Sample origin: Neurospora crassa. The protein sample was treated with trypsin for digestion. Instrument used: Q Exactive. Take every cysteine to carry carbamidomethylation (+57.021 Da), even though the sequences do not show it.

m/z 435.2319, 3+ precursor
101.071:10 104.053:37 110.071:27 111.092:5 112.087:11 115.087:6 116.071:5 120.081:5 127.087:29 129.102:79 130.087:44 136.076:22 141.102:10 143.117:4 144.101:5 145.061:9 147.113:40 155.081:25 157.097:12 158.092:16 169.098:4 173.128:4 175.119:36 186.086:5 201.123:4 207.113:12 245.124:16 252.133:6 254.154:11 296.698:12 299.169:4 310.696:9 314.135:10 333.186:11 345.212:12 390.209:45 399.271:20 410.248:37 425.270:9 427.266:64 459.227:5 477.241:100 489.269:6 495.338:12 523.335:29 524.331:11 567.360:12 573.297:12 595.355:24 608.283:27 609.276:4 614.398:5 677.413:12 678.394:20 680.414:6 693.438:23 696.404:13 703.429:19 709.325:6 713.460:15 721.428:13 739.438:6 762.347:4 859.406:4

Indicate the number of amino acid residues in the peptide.
14 residues.

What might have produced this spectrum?
  KGGALPATMSGASR: 99%

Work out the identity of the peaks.
104.053 → immonium M
112.087 → immonium R-NH3
145.061 → int SG
158.092 → y1-NH3
169.098 → b2-NH3
175.119 → y1
186.086 → int GGA
245.124 → y2-NH3
299.169 → int GGAL
333.186 → y3
390.209 → y4
399.271 → a5
427.266 → b5
459.227 → y5-H2O
477.241 → y5
567.360 → a7
595.355 → b7
608.283 → y6
678.394 → b8-H2O
696.404 → b8
709.325 → y7
859.406 → y9-H2O

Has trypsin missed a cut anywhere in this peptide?
Number missed: 1, directly after K1.

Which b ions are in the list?
b5, b7 and b8.

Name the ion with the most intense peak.
m/z 477.241 is assigned as y5, that is, the last 5 residues (SGASR), charge 1+.

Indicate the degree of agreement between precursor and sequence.
The calculated m/z equals 435.2311; accordingly, the error equals +1.9 ppm.